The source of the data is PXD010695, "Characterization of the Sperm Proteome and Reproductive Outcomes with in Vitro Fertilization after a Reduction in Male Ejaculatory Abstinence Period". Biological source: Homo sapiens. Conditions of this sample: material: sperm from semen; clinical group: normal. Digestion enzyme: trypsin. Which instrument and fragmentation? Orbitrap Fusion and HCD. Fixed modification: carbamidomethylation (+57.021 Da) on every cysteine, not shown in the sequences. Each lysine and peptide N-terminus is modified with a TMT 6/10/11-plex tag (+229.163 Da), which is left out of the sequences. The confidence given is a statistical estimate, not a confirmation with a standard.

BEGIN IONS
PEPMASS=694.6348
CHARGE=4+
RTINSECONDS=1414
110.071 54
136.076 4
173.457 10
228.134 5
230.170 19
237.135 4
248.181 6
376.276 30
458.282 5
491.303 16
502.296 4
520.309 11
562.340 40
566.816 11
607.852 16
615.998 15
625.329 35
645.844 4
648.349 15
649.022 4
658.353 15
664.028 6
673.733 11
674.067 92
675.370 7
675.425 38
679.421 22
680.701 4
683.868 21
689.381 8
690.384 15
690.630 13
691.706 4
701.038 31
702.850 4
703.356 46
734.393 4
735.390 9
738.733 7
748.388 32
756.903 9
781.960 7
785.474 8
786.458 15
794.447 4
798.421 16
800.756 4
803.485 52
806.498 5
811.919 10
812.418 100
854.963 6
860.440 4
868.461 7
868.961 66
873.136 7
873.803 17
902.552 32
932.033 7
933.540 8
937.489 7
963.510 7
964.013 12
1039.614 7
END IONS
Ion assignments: 376.28 (y1 +K), 491.30 (y2 +D), 562.34 (y3 +A), 675.43 (y4 +L), 803.49 (y5 +Q), 902.55 (y6 +V), 1039.61 (y7 +H), 520.31 (y7^2+), 502.30 (b5^2+), 566.82 (b6^2+ +E), 648.35 (b7^2+ +Y), 683.87 (b8^2+ +A), 748.39 (b9^2+ +E), 812.42 (b10^2+ +Q), 868.96 (b11^2+ +L), 937.49 (b12^2+ +H), 625.33 (b12^3+), 658.35 (b13^3+ +V), 701.04 (b14^3+ +Q), 738.73 (b15^3+ +L), 800.76 (b17^3+ +AD), 785.47 (y5-18), 786.46 (y5-17), 860.44 (b11-17^2+), 690.38 (precursor-17^4+), 228.13 (int(VQ)), 237.14 (int(HV)), 110.07 (Imm-H), 136.08 (Imm-Y), 230.17 (tag ion), 690.63 (precursor-17^4+ iso1)
Putative peptide: AEKSEEYAEQLHVQLADK, confident, 99%
Elemental formula: C114[13C]12H202N27[15N]3O39
Intensity explained: 64%
Backbone bonds with an ion: 13 of 17
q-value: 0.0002
Taxon: Homo sapiens
Observed mass: 2774.510 Da